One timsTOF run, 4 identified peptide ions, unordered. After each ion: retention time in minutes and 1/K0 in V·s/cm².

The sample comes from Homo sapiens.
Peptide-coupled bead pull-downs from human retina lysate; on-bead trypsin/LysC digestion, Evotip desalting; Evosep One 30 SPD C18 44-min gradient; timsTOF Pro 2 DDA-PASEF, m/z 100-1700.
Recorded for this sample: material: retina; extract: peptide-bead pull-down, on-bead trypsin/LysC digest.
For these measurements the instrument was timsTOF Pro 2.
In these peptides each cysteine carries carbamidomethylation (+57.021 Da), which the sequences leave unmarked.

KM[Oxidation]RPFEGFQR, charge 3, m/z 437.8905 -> 1/K0 0.757, RT 12.1 min
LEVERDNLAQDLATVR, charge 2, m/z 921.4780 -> 1/K0 1.153, RT 30.2 min
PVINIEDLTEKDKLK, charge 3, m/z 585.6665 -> 1/K0 0.833, RT 30.4 min
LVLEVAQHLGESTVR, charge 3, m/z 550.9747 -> 1/K0 0.830, RT 30.3 min